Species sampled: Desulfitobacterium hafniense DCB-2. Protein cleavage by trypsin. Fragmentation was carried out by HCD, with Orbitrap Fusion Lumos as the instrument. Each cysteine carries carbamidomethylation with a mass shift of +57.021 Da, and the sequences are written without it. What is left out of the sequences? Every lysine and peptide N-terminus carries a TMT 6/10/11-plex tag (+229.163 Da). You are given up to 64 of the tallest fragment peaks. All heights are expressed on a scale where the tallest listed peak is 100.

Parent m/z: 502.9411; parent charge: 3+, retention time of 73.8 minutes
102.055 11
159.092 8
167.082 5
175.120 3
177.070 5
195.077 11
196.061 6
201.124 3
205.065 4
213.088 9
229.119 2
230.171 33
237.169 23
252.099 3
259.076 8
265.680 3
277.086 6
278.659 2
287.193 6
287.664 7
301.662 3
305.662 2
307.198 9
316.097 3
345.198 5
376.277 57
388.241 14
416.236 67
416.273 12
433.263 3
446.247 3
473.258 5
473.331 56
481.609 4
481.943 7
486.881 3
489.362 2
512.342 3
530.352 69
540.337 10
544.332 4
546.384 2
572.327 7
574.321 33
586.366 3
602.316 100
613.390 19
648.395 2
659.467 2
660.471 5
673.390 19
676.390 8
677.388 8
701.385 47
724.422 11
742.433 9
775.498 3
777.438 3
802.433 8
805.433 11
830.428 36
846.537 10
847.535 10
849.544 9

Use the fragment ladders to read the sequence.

Precursor (3+) at m/z 502.9411: neutral mass 1505.801 Da.

The y ladder begins at 19.018 (water plus a proton) and is read from the C-terminus:
y1 376.277: +357.259 = K(+229.16)
y2 473.331: +97.054 = P
y3 530.352: +57.021 = G
y4 677.388: +147.036 = M(+15.99)
Subtracting the last y ion from MH+: 829.42 = a gap of unknown composition

b ladder, starting at 1.007 for a proton, read from the N-terminus:
b1 287.193: +286.186 = G with the terminal +229.16
b2 416.236: +129.043 = E
b3 602.316: +186.080 = W
b4 701.385: +99.069 = V
b5 830.428: +129.043 = E

The matched peptide is GEWVEM[+15.9949]GPK, calculated mass 1505.795 Da.

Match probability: 0.99
Peak identities: [(102.06, "immonium E"), (159.09, "immonium W"), (177.07, "int(M[+15.9949]G-CO)"), (201.12, "int(VE-CO)"), (205.07, "int(M[+15.9949]G)"), (229.12, "int(VE)"), (230.17, "cleaved tag"), (237.17, "y2^2"), (259.08, "int(EM[+15.9949]-H2O)"), (265.68, "y3^2"), (277.09, "int(EM[+15.9949])"), (287.19, "b1"), (376.28, "y1"), (388.24, "a2"), (416.24, "b2"), (473.33, "y2"), (481.61, "p-CH4SO^3"), (512.34, "y3-H2O"), (530.35, "y3"), (574.32, "a3"), (602.32, "b3"), (613.39, "y4-CH4SO"), (673.39, "a4"), (677.39, "y4"), (701.39, "b4"), (742.43, "y5-CH4SO"), (802.43, "a5"), (830.43, "b5")]